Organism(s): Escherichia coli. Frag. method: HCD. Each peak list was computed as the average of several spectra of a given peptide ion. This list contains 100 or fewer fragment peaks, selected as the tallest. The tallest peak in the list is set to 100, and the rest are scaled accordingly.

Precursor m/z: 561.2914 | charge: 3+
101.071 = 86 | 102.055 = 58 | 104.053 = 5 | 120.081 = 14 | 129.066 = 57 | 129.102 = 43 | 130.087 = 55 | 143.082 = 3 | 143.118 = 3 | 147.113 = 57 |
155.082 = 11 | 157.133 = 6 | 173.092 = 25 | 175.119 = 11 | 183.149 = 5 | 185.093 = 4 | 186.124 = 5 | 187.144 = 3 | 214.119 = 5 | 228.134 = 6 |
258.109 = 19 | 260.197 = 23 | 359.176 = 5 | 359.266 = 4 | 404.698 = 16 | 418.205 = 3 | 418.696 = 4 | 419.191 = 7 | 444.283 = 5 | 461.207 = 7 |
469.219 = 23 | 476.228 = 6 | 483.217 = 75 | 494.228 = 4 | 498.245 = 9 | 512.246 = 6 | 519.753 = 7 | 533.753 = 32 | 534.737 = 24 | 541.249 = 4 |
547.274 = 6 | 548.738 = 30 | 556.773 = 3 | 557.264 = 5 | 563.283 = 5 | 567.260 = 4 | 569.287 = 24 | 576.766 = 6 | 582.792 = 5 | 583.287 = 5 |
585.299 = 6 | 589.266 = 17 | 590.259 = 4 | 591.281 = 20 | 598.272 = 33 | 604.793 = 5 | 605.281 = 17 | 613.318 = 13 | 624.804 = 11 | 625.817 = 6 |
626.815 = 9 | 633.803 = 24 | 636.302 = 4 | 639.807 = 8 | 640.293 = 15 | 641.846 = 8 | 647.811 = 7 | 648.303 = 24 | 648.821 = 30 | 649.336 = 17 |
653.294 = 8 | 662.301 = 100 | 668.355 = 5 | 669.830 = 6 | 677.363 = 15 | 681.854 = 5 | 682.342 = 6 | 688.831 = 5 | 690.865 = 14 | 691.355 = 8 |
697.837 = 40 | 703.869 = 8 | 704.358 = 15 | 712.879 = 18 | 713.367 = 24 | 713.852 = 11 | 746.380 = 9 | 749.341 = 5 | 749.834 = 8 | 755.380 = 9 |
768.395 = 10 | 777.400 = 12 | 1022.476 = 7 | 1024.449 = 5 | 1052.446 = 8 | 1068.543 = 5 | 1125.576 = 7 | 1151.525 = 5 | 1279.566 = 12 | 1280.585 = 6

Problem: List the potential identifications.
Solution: GAEAALTALEMINVLK and a potassium ion in place of a proton (+37.956 Da), position not fixed by the fragments, 0.99

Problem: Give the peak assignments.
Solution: 101.07 = a_2 | 102.06 = imm. E | 104.05 = imm. M | 129.07 = b_2 | 129.10 = y_1-H2O | 130.09 = y_1-NH3 | 147.11 = y_1 | 258.11 = b_3 | 260.20 = y_2 | 359.18 = internal MIN | 359.27 = y_3 | 585.30 = y_10++ | 641.85 = y_11++ | 668.36 = y_12-H2O++ | 677.36 = y_12++ | 712.88 = y_13++ | 768.40 = y_14-H2O++ | 777.40 = y_14++ | 1068.54 = y_9

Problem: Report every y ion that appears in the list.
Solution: y1, y2, y3, y9, y10, y11, y12, y13 and y14.

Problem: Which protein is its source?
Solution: 6,7-dimethyl-8-ribityllumazine synthase (ribE, P61714), residues 137 to 152.